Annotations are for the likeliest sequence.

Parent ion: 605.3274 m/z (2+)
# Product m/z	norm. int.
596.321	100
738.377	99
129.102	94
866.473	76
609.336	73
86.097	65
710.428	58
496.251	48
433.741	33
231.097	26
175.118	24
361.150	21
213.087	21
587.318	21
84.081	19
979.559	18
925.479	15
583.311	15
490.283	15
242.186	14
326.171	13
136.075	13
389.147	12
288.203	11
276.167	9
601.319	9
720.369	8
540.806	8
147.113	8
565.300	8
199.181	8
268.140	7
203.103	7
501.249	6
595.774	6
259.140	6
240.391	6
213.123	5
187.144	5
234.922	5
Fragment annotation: 84.08 = K-NH3 immonium | 86.10 = L/I immonium | 136.08 = Y immonium | 175.12 = y1 | 203.10 = a2 | 213.09 = b2-H2O | 231.10 = b2 | 242.19 = internal IK | 259.14 = y2-NH3 | 276.17 = y2 | 326.17 = b3-H2O | 433.74 = y7 2+ | 490.28 = y8 2+ | 496.25 = y4 | 540.81 = y9 2+ | 583.31 = b5-H2O | 596.32 = prec-H2O 2+ | 601.32 = b5 | 609.34 = y5 | 720.37 = y6-H2O | 738.38 = y6 | 866.47 = y7 | 979.56 = y8
Ranking:
* ETIKEIGYTR	99%
Modified residues: none | Formula: C53H88N14O18 | Calculated mass: 1208.6401 Da | Mass error: +0.1 ppm | Intensity explained: 71% | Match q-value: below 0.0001 | Protein: S-adenosylmethionine synthase (metK, A0ABM5M0D9) | Protein positions: 73-82 | Species: Bacillus atrophaeus | Observed mass: 1208.640 Da | Stretches of unproven order: G7-Y8

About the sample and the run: The sample was prepared from Bacillus atrophaeus ATCC 9372. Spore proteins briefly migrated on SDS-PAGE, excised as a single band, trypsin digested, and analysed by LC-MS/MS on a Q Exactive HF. The sample: strain: ATCC 9372; material: spores; extract: SDS-PAGE single band, trypsin digest. Digestion protease: trypsin. Acquisition was done on Q Exactive HF.